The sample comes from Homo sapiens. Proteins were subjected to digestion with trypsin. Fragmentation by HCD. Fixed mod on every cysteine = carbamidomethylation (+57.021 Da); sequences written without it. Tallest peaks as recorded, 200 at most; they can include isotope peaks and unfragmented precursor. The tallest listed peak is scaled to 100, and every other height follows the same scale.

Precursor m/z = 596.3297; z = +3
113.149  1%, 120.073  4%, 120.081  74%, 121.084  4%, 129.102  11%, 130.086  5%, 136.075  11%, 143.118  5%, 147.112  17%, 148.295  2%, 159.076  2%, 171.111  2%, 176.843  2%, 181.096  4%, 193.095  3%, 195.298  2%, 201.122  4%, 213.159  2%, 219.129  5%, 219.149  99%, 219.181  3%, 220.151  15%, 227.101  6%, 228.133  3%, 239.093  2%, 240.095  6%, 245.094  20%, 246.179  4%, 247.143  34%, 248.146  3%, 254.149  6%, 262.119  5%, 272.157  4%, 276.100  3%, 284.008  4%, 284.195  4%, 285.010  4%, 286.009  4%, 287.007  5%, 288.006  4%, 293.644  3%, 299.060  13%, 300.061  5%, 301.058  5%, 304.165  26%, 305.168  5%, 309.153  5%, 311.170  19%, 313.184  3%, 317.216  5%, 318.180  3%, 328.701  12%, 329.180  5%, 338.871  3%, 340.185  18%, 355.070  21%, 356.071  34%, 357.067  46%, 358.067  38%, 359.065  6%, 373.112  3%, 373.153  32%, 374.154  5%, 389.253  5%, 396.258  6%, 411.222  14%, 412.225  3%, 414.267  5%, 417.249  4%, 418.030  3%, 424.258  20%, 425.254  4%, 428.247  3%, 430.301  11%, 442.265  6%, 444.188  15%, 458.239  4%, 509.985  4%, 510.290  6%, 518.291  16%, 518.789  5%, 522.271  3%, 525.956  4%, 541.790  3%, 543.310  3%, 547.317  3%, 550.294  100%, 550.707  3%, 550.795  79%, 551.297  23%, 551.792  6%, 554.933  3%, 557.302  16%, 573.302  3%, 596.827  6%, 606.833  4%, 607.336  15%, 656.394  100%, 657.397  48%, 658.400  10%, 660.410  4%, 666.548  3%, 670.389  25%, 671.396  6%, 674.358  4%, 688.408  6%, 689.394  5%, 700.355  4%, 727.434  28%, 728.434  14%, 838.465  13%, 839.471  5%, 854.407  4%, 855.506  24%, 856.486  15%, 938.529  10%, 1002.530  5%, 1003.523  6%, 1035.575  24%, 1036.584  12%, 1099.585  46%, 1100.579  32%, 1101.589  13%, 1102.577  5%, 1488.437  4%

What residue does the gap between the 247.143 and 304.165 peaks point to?
For a gap of 57.022, the match is glycine (G), with residue mass 57.021.

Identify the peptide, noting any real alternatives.
FVGLGTLPM(ox)QAPELAVK
Certainty: 99%

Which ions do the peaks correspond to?
- imm(F), 120.081
- imm(F)+i, 121.084
- y1-H2O, 129.102
- y1-NH3, 130.086
- internal GL-CO, 143.118
- y1, 147.112
- internal GT, 159.076
- internal GL, 171.111
- a2, 219.149
- a2+i, 220.151
- internal PE, 227.101
- internal GLG, 228.133
- internal PM(ox), 245.094
- y2, 246.179
- b2, 247.143
- b2+i, 248.146
- internal M(ox)Q, 276.100
- internal LAV, 284.195
- b3, 304.165
- b3+i, 305.168
- y3, 317.216
- y6^2, 328.701
- internal GLGT, 329.180
- internal PEL, 340.185
- internal PM(ox)Q, 373.153
- internal PM(ox)Q+i, 374.154
- a4, 389.253
- internal APEL, 411.222
- internal APEL+i, 412.225
- b4, 417.249
- y8^2, 428.247
- y4, 430.301
- internal PM(ox)QA, 444.188
- internal PELAV, 510.290
- y10-CH4SO^2, 518.291
- y10-CH4SO^2+i, 518.789
- y10-NH3^2, 541.790
- y10^2, 550.294
- y10^2+i, 550.795
- y10^2+2i, 551.297
- b6-H2O, 557.302
- y11^2, 606.833
- y6, 656.394
- y6+i, 657.397
- y6+2i, 658.400
- a7, 660.410
- b7-H2O, 670.389
- b7-H2O+i, 671.396
- b7, 688.408
- y7, 727.434
- y7+i, 728.434
- y8-NH3, 838.465
- y8-NH3+i, 839.471
- y8, 855.506
- y9-CH4SO, 938.529
- y9, 1002.530
- y10-CH4SO, 1035.575
- y10-CH4SO+i, 1036.584
- y10, 1099.585
- y10+i, 1100.579
- y10+2i, 1101.589

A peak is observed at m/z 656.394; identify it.
Peak at m/z 656.394, assigned y6: the last 6 residues (PELAVK), charge 1+.

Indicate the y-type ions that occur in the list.
y1, y2, y3, y4, y6, y7, y8, y9, y10 and y11.